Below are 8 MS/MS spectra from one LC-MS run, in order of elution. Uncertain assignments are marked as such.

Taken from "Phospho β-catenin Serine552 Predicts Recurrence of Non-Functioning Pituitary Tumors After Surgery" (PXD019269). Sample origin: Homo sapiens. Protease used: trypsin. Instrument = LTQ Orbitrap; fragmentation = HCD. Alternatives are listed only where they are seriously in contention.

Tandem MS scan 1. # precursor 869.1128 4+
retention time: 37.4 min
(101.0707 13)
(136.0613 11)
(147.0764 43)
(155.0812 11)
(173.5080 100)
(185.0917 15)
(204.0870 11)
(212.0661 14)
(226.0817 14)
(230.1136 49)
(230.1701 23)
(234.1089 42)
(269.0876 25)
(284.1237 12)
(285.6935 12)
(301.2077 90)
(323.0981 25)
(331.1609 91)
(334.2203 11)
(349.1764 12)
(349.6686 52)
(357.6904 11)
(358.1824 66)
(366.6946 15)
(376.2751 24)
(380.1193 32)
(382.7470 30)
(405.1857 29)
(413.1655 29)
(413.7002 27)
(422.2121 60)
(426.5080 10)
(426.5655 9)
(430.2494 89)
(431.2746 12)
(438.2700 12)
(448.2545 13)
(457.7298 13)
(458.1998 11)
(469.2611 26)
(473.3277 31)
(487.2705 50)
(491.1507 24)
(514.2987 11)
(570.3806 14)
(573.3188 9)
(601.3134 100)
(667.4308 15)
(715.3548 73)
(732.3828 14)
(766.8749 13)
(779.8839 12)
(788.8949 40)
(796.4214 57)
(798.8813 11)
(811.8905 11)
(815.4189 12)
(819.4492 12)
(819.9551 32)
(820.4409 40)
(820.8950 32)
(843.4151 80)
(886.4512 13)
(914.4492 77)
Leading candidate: [TMT6plex]-AGPC[Carbamidomethyl]EQAEC[Carbamidomethyl]GSGGSGSGEDGDC[Carbamidomethyl]EQELC[Carbamidomethyl]RQR selected as M+1 (0.35) or [TMT6plex]-EQPAGAC[Carbamidomethyl]EYSYC[Carbamidomethyl]EDESATGGC[Carbamidomethyl]PFGPYQGR selected as M+1 (0.15)
What each peak is for the first candidate: [(101.0707, "Q immonium"), (230.1701, "tag ion"), (301.2077, "b1"), (358.1824, "y5-17^2"), (366.6946, "y5^2"), (422.2121, "y6-18^2"), (715.3548, "y5-17"), (732.3828, "y5"), (843.4151, "y6-18")]

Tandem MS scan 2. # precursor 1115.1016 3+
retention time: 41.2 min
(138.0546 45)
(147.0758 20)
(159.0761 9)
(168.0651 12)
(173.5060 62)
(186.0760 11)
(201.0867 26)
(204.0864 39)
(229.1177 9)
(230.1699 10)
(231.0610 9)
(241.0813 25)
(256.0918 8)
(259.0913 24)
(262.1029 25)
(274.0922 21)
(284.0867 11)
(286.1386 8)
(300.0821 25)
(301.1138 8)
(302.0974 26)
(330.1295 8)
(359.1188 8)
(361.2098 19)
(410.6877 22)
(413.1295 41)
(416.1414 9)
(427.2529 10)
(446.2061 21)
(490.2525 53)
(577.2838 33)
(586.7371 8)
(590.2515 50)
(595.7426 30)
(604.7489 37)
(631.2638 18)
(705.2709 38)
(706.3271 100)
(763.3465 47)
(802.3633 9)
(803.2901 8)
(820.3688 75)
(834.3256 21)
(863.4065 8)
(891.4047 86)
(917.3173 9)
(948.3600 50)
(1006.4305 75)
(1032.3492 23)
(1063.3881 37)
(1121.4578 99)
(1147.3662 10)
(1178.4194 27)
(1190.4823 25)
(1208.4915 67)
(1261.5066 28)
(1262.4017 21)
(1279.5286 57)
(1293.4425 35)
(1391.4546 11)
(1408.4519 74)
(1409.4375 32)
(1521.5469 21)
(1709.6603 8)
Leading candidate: [TMT6plex]-MESEGGADDSAEEGDLLDDDDNEDRGDDQ (0.99)
Chemical formula: C125[13C]4H196N35[15N]O66S | Error: -2.5 ppm | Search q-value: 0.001 | From protein: Heterogeneous nuclear ribonucleoproteins C1/C2 (HNRNPC, P07910)
What each peak is: [(147.0758, "y1"), (159.0761, "internal-SA"), (201.0867, "internal-AE"), (229.1177, "internal-DL"), (230.1699, "tag ion"), (231.0610, "internal-DD"), (241.0813, "internal-EE-18"), (259.0913, "internal-EE"), (262.1029, "y2"), (286.1386, "internal-GDL"), (301.1138, "internal-GGAD"), (302.0974, "internal-ADD"), (330.1295, "internal-AEE"), (359.1188, "y3-18"), (361.2098, "b1"), (416.1414, "y4-18"), (490.2525, "b2"), (577.2838, "b3"), (590.2515, "y5"), (705.2709, "y6"), (706.3271, "b4"), (763.3465, "b5"), (802.3633, "b6-18"), (820.3688, "b6"), (834.3256, "y7"), (863.4065, "a7"), (891.4047, "b7"), (948.3600, "y8"), (1006.4305, "b8"), (1063.3881, "y9"), (1121.4578, "b9"), (1178.4194, "y10"), (1190.4823, "b10-18"), (1208.4915, "b10"), (1261.5066, "b11-18"), (1279.5286, "b11"), (1293.4425, "y11"), (1391.4546, "y12-17"), (1521.5469, "y13"), (1709.6603, "b15")]

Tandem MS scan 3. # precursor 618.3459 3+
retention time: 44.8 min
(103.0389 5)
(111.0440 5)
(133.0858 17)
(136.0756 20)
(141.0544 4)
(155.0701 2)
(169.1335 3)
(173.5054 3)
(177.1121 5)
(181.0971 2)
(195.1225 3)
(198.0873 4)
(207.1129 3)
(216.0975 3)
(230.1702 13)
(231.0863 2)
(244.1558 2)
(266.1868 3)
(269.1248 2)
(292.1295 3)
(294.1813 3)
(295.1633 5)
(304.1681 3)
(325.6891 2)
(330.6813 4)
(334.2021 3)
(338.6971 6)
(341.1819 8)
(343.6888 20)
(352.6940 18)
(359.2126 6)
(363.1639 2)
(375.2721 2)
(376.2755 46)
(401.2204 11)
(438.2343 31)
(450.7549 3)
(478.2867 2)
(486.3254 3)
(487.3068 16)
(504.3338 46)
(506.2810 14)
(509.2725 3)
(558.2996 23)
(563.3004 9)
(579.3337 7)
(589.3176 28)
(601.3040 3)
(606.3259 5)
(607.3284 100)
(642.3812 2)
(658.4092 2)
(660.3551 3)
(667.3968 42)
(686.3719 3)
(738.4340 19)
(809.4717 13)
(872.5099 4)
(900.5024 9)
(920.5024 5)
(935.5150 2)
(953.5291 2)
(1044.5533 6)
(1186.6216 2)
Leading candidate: no confident match

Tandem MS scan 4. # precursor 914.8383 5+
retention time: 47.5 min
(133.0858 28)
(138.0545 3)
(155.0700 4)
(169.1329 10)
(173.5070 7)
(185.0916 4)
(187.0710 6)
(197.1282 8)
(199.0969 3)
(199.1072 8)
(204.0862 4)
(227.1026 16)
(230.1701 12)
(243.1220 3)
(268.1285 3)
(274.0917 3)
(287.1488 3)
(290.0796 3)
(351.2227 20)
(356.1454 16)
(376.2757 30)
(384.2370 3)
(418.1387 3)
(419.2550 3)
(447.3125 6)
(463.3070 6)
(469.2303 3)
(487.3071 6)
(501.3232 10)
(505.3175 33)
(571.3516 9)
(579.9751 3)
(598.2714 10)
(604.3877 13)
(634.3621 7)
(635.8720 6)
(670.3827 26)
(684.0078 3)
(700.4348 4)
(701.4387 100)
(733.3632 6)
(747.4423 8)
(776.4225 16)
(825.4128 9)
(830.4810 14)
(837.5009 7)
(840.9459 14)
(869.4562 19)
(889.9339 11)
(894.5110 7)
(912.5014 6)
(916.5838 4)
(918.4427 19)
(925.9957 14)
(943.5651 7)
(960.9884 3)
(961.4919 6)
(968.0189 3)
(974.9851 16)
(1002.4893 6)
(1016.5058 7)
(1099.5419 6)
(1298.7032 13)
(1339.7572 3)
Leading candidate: [TMT6plex]-EVTK[TMT6plex]GPAES[Phospho]PDEGITTTEGEGEC[Carbamidomethyl]EQTPEELEPVEK[TMT6plex] selected as M+1 (0.90)
Chemical formula: C181[13C]12H310N42[15N]3O77PS | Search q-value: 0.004 | From protein: Microtubule-associated protein 1B (MAP1B, P46821)
What each peak is: [(169.1329, "internal-PV-28"), (187.0710, "internal-EG"), (197.1282, "internal-PV"), (199.1072, "internal-TP"), (227.1026, "internal-PE"), (230.1701, "tag ion"), (290.0796, "internal-EC[Carbamidomethyl]"), (351.2227, "y4^2"), (356.1454, "internal-PEE"), (376.2757, "y1"), (418.1387, "internal-C[Carbamidomethyl]EQ"), (469.2303, "internal-PEEL"), (487.3071, "b5^2"), (505.3175, "y2"), (571.3516, "b7^2"), (598.2714, "internal-PEELE"), (604.3877, "y3"), (635.8720, "b8^2"), (670.3827, "b9-98^2"), (701.4387, "y4"), (776.4225, "b11-98^2"), (825.4128, "b11^2"), (830.4810, "y5"), (840.9459, "b12-98^2"), (869.4562, "b13-98^2"), (889.9339, "b12^2"), (916.5838, "b4"), (918.4427, "b13^2"), (925.9957, "b14-98^2"), (943.5651, "y6"), (974.9851, "b14^2"), (1016.5058, "b15-18^2"), (1298.7032, "y9"), (1339.7572, "b9-98")]

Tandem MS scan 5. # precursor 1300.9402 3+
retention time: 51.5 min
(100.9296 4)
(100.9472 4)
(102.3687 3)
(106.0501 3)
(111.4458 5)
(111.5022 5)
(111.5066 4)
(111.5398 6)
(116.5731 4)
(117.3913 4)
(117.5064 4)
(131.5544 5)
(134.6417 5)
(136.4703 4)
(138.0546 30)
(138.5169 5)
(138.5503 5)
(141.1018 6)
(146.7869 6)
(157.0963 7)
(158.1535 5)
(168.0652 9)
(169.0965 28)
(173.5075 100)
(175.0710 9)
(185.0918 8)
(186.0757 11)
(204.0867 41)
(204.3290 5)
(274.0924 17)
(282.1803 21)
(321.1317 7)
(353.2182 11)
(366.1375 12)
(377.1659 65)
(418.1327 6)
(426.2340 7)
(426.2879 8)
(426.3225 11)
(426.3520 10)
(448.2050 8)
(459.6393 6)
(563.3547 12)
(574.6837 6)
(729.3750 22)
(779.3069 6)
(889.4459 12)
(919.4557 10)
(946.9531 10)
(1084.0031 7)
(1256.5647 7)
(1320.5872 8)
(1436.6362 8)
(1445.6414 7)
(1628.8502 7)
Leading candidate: [TMT6plex]-LSTEGSDQEK[TMT6plex]EDDGSESEEEYSAPLPALAPSSS selected as M+1 (0.90)
Chemical formula: C157[13C]8H257N37[15N]2O69 | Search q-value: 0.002 | From protein: Peptidyl-glycine alpha-amidating monooxygenase (PAM, P19021)
What each peak is: [(106.0501, "y1"), (175.0710, "y2-18"), (282.1803, "internal-APL"), (353.2182, "internal-PALA"), (377.1659, "y4"), (448.2050, "y5"), (563.3547, "internal-PLPALA"), (729.3750, "y8"), (889.4459, "b12^2"), (919.4557, "b7"), (946.9531, "b13^2"), (1320.5872, "b20^2"), (1436.6362, "b22-18^2"), (1445.6414, "b22^2")]

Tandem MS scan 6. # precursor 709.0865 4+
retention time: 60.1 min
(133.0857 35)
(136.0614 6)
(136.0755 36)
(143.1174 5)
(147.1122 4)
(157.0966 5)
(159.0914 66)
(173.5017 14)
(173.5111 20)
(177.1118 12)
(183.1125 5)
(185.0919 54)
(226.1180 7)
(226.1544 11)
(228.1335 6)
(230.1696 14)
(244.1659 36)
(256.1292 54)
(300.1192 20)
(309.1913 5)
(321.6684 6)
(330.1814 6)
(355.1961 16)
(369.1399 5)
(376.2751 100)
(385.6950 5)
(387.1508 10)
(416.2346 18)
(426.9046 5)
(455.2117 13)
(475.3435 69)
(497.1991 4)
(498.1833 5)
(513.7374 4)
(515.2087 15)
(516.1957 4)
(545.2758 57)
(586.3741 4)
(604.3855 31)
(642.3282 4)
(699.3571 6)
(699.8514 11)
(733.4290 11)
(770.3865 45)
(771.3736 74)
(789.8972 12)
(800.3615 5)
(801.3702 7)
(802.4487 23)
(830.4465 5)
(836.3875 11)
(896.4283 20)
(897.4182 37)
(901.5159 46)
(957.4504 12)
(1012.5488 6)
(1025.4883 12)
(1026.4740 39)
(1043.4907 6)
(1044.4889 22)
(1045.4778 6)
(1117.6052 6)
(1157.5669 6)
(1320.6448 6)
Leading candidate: [TMT6plex]-ADEPQ[Deamidated]WSLY[Phospho]PSDSQVSEEVK[TMT6plex] (0.45) or [TMT6plex]-ADEPQWSLYPSDSQVS[Phospho]EEVK[TMT6plex] selected as M+1 (0.40)
From protein: Secretogranin-1 (CHGB, P05060)
What each peak is for the first candidate: [(136.0755, "Y immonium"), (157.0966, "internal-PS-28"), (159.0914, "W immonium"), (185.0919, "internal-PS"), (228.1335, "internal-QV"), (230.1696, "tag ion"), (300.1192, "internal-PSD"), (376.2751, "y1"), (387.1508, "internal-PSDS"), (416.2346, "b2"), (475.3435, "y2"), (515.2087, "internal-PSDSQ"), (545.2758, "b3"), (586.3741, "y3-18"), (604.3855, "y3"), (642.3282, "b4"), (733.4290, "y4"), (771.3736, "b5"), (802.4487, "y5-18"), (901.5159, "y6-18"), (957.4504, "b6"), (1026.4740, "b7-18"), (1044.4889, "b7"), (1157.5669, "b8")]

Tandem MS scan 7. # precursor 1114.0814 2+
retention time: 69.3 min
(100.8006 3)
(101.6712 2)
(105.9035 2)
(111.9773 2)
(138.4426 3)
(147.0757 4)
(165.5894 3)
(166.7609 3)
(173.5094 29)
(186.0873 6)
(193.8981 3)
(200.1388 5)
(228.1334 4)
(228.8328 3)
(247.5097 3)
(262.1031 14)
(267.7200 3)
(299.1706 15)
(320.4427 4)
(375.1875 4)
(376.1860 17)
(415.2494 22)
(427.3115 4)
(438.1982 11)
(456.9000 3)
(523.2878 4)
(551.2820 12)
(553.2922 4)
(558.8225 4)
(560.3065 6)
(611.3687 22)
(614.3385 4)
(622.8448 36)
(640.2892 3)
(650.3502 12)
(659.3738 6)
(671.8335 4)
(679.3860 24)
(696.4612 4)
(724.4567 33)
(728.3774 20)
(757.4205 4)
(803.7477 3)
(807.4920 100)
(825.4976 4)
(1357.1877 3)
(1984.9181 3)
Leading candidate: [TMT6plex]-GQPVLT[Phospho]PPDQLVIANIDQ (0.90)
Chemical formula: C93[13C]4H161N23[15N]O33P | Error: -0.8 ppm | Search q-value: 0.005 | From protein: Protein kinase C alpha type (PRKCA, P17252)
What each peak is: [(147.0757, "y1"), (186.0873, "internal-AN"), (200.1388, "internal-NI-28"), (228.1334, "internal-NI"), (262.1031, "y2"), (299.1706, "internal-IAN"), (375.1875, "y3"), (415.2494, "b2"), (438.1982, "internal-PPDQ"), (551.2820, "internal-PPDQL"), (611.3687, "b4"), (650.3502, "internal-PPDQLV"), (696.4612, "a5"), (724.4567, "b5"), (807.4920, "b6-98")]

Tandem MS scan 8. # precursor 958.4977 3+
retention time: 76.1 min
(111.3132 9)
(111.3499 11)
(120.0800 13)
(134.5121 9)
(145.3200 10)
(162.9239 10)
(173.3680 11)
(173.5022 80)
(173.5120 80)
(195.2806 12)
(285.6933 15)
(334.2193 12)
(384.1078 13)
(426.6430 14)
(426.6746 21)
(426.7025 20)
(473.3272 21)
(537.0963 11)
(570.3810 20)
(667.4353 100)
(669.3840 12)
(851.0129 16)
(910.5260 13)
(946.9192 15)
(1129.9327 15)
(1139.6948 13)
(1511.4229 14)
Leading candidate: [TMT6plex]-MSLM[Oxidation]EAQIDTNVEHMIVDPPK[TMT6plex] selected as M+1 (0.15) or [TMT6plex]-M[Oxidation]SLMEAQIDTNVEHMIVDPPK[TMT6plex] selected as M+1 (0.10) or [TMT6plex]-MSLMEAQIDTNVEHM[Oxidation]IVDPPK[TMT6plex] selected as M+1 (0.10)
What each peak is for the first candidate: [(285.6933, "y3^2"), (473.3272, "y2"), (570.3810, "y3")]